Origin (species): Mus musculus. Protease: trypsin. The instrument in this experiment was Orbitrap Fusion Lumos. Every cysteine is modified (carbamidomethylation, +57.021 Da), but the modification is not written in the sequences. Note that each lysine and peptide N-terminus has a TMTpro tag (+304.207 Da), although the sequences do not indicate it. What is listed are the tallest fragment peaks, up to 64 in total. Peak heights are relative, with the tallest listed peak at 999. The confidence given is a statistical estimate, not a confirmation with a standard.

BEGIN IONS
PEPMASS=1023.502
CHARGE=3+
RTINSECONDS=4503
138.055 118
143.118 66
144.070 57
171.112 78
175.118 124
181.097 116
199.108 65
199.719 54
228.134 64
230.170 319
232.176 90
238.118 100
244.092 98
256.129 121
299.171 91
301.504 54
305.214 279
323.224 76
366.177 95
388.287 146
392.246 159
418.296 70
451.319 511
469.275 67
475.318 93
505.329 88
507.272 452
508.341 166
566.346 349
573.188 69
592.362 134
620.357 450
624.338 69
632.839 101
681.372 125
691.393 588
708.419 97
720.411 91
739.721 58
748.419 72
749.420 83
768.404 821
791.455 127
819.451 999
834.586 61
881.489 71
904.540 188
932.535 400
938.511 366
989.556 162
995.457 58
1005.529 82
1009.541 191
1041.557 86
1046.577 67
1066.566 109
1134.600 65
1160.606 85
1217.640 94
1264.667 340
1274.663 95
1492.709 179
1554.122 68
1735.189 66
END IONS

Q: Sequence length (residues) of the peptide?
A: Number of residues: 27.

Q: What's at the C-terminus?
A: K, that is, lysine.

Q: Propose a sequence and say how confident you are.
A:
- SDLAQLGGGGGGGDDNEPTGAGISDDK (99%)

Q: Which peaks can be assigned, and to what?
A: 819.451 b5 | 768.404 y4 | 691.393 b4 | 451.319 y1 | 507.272 b2 | 620.357 b3 | 932.535 b6 | 938.511 y6 | 566.346 y2 | 1264.667 y10 | 305.214 tag ion | 1009.541 y7 | 904.540 a6 | 989.556 b7 | 392.246 b1 | 592.362 a3 | 791.455 a5 | 681.372 y3 | 256.129 internal-PTG | 181.097 internal-PT-18 | 1066.566 y8 | 632.839 y10^2+ | 238.118 internal-PTG-18 | 244.092 internal-NE | 1274.663 b12 | 1217.640 b11 | 299.171 internal-QLG | 171.112 internal-LG | 881.489 y5 | 1046.577 b8 | 143.118 internal-LG-28 | 199.108 internal-PT | 228.134 internal-LGG

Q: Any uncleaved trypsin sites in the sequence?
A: None present.

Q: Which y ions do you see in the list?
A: y1, y2, y3, y4, y5, y6, y7, y8 and y10.